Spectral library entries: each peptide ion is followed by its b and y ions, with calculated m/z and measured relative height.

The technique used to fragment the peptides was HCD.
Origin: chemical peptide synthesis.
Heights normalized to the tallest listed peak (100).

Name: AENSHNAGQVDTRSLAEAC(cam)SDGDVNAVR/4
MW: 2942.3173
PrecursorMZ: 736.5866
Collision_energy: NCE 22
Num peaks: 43
175.119 9 y1
201.087 2 b2
274.187 8 y2
279.672 1 y5 2+
345.224 8 y3
423.209 7 y8 2+
455.194 8 b9 2+
459.267 31 y4
466.725 15 y9 2+
504.728 8 b10 2+
546.741 21 y10 2+
551.264 1 b16 3+
558.336 22 y5
562.242 2 b11 2+
582.259 10 y11 2+
594.279 22 b17 3+
617.958 29 b18 3+
671.301 6 b19 3+
673.363 14 y6
682.299 1 y13 2+
690.816 5 b13 2+
700.312 6 b20 3+
730.384 50 y7
738.654 6 b21 3+
790.874 22 b15 2+
796.004 6 b23 3+
826.393 38 b16 2+
829.026 5 b24 3+
845.411 35 y8
890.720 15 b26 3+
890.914 80 b17 2+
909.381 7 b9
910.931 2 y17 2+
915.086 2 y26 3+
926.433 100 b18 2+
932.443 46 y9
968.445 2 y18 2+
1006.448 38 b19 2+
1049.964 6 b20 2+
1092.474 9 y10
1107.477 5 b21 2+
1135.988 2 b22 2+
1193.502 17 b23 2+

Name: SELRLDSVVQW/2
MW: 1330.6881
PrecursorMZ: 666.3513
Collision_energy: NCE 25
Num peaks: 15
205.097 42 y1
217.082 2 b2
333.156 33 y2
432.224 9 y3
450.743 9 b8 2+
486.267 4 b4
500.277 13 b9 2+
564.306 7 b10 2+
599.351 2 b5
618.325 1 y5
714.378 7 b6
801.410 9 b7
900.479 69 b8
999.547 100 b9
1127.605 67 b10

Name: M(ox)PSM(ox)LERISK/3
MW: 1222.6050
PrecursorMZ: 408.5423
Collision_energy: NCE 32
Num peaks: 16
147.113 100 y1
234.145 55 y2
245.095 15 b2
252.169 32 y4 2+
316.690 53 y5 2+
332.127 13 b3
347.229 16 y3
373.232 75 y6 2+
446.750 28 y7 2+
490.266 52 y8 2+
503.330 26 y4
538.792 68 y9 2+
632.373 53 y5
745.457 61 y6
892.492 12 y7
979.524 25 y8

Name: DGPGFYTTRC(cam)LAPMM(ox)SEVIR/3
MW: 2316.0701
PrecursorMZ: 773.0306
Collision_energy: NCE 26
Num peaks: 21
175.119 10 y1
327.130 5 b4
474.198 22 b5
489.741 100 y8 2+
498.233 6 b9 2+
525.260 14 y9 2+
578.248 5 b10 2+
603.346 6 y5
634.790 12 b11 2+
670.309 22 b12 2+
739.867 5 y12 2+
790.391 13 y13 2+
840.915 33 y14 2+
881.422 6 y7
922.447 75 y15 2+
978.475 85 y8
995.981 17 y16 2+
1024.492 18 y17 2+
1049.512 13 y9
1268.573 5 b11
1339.610 26 b12

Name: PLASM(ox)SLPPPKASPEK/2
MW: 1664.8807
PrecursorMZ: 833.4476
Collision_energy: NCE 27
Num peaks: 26
147.113 1 y1
211.144 7 b2
282.181 8 b3
369.213 4 b4
373.208 9 y3
460.240 4 y4
475.769 1 y9 2+
516.249 3 b5
531.277 3 y5
603.281 4 b6
692.861 3 y13 2+
716.365 20 b7
728.379 8 y14 2+
756.425 4 y7
760.395 3 b15 2+
784.921 2 y15 2+
813.417 3 b8
853.478 11 y8
950.531 100 y9
1063.615 6 y10
1150.647 10 y11
1206.655 2 b12
1293.687 4 b13
1297.682 2 y12
1384.714 5 y13
1455.751 3 y14